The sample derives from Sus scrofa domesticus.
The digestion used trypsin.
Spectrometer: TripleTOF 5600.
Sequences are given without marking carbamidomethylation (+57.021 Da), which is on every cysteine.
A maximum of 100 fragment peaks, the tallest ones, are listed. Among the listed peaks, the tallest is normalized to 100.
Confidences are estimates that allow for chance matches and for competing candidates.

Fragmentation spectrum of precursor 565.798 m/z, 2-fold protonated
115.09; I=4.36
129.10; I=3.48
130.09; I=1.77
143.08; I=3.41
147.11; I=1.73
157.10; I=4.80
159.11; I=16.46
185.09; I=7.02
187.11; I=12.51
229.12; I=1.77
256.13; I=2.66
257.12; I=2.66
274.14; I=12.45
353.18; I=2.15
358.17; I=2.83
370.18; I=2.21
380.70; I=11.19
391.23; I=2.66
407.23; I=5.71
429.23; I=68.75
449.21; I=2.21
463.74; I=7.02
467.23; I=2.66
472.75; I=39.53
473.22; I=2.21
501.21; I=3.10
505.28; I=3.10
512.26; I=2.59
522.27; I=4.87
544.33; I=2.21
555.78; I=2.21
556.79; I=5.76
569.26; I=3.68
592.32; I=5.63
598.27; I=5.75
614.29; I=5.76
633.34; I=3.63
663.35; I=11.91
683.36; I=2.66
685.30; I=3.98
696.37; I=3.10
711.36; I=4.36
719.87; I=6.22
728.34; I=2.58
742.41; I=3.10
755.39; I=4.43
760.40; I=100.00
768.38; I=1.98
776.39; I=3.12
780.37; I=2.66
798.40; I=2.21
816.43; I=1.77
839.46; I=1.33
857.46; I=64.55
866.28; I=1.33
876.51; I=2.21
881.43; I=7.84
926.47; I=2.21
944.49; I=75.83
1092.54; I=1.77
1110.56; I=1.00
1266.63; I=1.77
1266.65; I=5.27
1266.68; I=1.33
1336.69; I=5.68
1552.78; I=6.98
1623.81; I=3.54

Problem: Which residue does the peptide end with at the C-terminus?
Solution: Residue: lysine (K).

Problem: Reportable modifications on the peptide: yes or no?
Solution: No, there is none to report.

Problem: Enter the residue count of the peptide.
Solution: Peptide length = 11 residues.

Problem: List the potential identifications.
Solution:
* SVSPPASNMLK (high)

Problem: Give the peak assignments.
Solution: y1-NH3 (130.09) | SP-CO internal (157.10) | a2 (159.11) | SP internal (185.09) | b2 (187.11) | b3-H2O (256.13) | b3 (274.14) | b4-H2O (353.18) | y7++ (380.70) | y3 (391.23) | y8++ (429.23) | y9-H2O++ (463.74) | y9++ (472.75) | y4 (505.28) | p-H2O++ (556.79) | y5 (592.32) | PPASNM internal (598.27) | PASNML internal (614.29) | y6 (663.35) | y7 (760.40) | y8 (857.46) | y9-H2O (926.47) | y9 (944.49)

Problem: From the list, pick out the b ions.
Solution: b2 and b3.

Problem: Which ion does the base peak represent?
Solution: Ion: y7. m/z: 760.40. Corresponds to the last 7 residues (PASNMLK), charge 1+.